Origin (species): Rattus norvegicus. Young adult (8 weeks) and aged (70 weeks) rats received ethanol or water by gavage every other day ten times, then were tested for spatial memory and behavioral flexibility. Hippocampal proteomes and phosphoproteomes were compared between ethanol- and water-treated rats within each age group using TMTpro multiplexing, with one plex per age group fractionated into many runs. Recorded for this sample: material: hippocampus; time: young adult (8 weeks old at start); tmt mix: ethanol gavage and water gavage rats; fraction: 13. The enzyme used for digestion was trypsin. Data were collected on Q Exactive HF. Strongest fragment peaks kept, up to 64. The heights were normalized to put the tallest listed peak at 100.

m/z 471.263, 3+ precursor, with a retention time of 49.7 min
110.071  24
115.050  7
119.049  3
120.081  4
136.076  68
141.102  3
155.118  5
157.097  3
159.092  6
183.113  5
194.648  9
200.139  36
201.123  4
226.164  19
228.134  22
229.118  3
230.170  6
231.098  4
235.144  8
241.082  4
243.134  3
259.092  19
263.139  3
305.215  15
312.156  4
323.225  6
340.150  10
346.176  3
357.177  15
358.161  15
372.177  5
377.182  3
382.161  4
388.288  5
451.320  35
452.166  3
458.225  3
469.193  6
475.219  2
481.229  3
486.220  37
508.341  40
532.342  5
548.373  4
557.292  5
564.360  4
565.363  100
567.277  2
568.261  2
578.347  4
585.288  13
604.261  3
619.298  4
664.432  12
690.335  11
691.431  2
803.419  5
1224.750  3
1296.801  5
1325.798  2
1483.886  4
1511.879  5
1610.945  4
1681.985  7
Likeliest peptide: NIEEVYVGGK[TMTpro] [99%]
Modified residues: a TMTpro tag on K10 | Elemental formula: C57[13C]7H103N13[15N]2O20 | Monoisotopic mass: 1410.7679 Da | Backbone bonds with an ion: 8 of 9 | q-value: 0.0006 | Protein match: Guanine deaminase (Gda, Q9WTT6) | Protein positions: 436-445 | Protein's organism: Rattus norvegicus
Peak annotations: 565.363 -> y3; 136.076 -> imm. Y; 508.341 -> y2; 486.220 -> b4; 200.139 -> a2; 451.320 -> y1; 228.134 -> b2; 259.092 -> internal EE; 226.164 -> y1++; 305.215 -> tag ion; 358.161 -> internal EEV; 357.177 -> b3; 585.288 -> b5; 664.432 -> y4; 340.150 -> b3-NH3; 235.144 -> internal VY-CO; 115.050 -> internal GG; 469.193 -> b4-NH3; 557.292 -> a5; 372.177 -> internal IEE; 241.082 -> internal EE-H2O; 201.123 -> internal EV-CO; 231.098 -> internal EE-CO; 458.225 -> a4; 263.139 -> internal VY; 229.118 -> internal EV; 157.097 -> internal VG; 243.134 -> internal IE; 377.182 -> internal YVGG; 568.261 -> b5-NH3; 567.277 -> b5-H2O